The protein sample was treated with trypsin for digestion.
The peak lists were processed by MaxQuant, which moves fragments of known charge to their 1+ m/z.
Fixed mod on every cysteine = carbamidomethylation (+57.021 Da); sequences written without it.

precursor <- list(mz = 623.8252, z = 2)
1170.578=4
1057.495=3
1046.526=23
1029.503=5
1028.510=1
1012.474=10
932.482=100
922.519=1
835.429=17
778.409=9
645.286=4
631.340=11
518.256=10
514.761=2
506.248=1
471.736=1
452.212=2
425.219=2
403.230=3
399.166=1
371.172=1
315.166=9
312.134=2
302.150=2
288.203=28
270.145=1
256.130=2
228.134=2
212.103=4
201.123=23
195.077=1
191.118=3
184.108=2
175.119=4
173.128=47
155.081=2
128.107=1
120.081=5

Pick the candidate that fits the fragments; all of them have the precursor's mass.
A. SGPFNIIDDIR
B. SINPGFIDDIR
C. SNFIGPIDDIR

(B)

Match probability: 99%
Ions assigned: 120.081 Imm-F, 155.081 int. PG, 173.128 a2, 175.119 y1, 184.108 int. NP-CO, 201.123 b2, 212.103 int. NP, 228.134 int. IN, 288.203 y2, 302.150 int. PGF, 315.166 b3, 403.230 y3, 452.212 b5-NH3, 514.761 y9-H2O^2, 518.256 y4, 631.340 y5, 645.286 int. PGFIDD, 778.409 y6, 835.429 y7, 932.482 y8, 1028.510 y9-H2O, 1029.503 y9-NH3, 1046.526 y9